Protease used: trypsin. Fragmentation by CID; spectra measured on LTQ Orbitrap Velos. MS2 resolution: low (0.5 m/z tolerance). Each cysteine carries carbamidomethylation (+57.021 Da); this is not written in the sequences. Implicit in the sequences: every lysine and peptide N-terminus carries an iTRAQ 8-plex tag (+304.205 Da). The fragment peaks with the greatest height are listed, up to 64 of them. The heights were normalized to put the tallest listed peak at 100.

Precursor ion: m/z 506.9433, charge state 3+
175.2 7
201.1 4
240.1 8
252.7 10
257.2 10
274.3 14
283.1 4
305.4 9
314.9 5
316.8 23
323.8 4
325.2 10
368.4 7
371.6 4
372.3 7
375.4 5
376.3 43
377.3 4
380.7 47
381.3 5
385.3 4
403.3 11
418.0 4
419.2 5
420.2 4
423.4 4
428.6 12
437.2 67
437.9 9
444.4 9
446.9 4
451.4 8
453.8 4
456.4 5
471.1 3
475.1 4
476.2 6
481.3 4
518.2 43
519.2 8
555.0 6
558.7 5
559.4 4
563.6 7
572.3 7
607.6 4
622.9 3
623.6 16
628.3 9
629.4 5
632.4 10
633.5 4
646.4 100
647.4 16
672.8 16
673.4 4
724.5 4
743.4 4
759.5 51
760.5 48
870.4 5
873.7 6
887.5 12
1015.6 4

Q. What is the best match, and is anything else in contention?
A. AQQQLQDEVR (confidence 99%)

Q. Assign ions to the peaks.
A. {"175.2": "y1", "274.3": "y2", "403.3": "y3", "518.2": "y4", "646.4": "y5", "323.8": "y5 2+", "759.5": "y6", "380.7": "y6 2+", "887.5": "y7", "444.4": "y7 2+", "1015.6": "y8", "572.3": "y9 2+", "376.3": "b1", "632.4": "b3", "316.8": "b3 2+", "873.7": "b5", "437.2": "b5 2+", "623.6": "b8 2+", "672.8": "b9 2+", "257.2": "y2-NH3", "385.3": "y3-H2O", "743.4": "b4-NH3", "428.6": "b5-H2O 2+", "377.3": "b1 isotope", "519.2": "y4 isotope", "633.5": "b3 isotope", "647.4": "y5 isotope"}

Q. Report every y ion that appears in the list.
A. y1, y2, y3, y4, y5, y6, y7, y8 and y9.

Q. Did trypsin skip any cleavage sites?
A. No, none.